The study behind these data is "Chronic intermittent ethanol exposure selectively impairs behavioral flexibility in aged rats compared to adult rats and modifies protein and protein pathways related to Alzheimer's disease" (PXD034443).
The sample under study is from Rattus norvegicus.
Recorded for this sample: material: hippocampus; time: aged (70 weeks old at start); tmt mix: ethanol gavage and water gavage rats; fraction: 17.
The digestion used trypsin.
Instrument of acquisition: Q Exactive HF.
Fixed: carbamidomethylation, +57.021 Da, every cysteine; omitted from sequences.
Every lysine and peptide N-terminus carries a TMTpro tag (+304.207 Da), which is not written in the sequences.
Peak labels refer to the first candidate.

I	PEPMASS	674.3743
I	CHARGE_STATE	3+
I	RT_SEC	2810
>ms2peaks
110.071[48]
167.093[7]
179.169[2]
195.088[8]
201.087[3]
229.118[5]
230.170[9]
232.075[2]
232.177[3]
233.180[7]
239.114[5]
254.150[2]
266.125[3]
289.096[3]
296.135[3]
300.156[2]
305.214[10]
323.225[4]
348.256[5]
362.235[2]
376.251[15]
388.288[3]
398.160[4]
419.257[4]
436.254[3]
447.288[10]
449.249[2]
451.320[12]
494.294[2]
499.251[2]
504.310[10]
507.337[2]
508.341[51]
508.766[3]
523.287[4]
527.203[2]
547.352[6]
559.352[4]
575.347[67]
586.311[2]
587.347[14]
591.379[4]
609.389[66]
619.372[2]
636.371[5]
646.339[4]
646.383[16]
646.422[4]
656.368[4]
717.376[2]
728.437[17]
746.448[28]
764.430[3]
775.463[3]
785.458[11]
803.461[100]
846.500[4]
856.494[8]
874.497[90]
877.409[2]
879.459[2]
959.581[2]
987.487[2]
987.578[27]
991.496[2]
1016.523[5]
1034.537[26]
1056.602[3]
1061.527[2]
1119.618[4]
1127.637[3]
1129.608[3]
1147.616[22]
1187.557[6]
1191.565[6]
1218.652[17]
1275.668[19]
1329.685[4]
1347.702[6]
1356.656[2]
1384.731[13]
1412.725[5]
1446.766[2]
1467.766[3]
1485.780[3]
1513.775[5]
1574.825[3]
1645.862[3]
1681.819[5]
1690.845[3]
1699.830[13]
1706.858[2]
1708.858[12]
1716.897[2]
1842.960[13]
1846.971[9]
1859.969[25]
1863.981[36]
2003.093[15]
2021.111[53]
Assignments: 451.320 [y1], 508.341 [y2], 609.389 [y3], 746.448 [y4], 1034.537 [y7], 1347.702 [y10], 1446.766 [y11], 1574.825 [y13], 1645.862 [y14], 376.251 [b1], 447.288 [b2], 504.310 [b3], 575.347 [b4], 803.461 [b6], 874.497 [b7], 987.578 [b8], 1147.616 [b9], 1218.652 [b10], 1275.668 [b11], 1412.725 [b12], 1513.775 [b13], 591.379 [y3-18], 728.437 [y4-18], 1016.523 [y7-18], 508.766 [y7-18(2+)], 1329.685 [y10-18], 1129.608 [b9-18], 348.256 [a1], 547.352 [a4], 775.463 [a6], 846.500 [a7], 959.581 [a8], 1119.618 [a9], 1384.731 [a12], 1485.780 [a13], 2021.111 [parent], 167.093 [int GH-28], 195.088 [int GH], 201.087 [int EA], 229.118 [int VE], 232.075 [int CA], 239.114 [int HT], 266.125 [int AGH], 289.096 [int CAG], 296.135 [int GHT], 300.156 [int AVE], 110.071 [imm H], 305.214 [whole tag]
Possible sequences:
1) AAGAVEALCAGHTGK | 0.99
Intensity explained: 73%
Bonds covered: 14 of 14
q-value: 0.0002
Taxon: Rattus norvegicus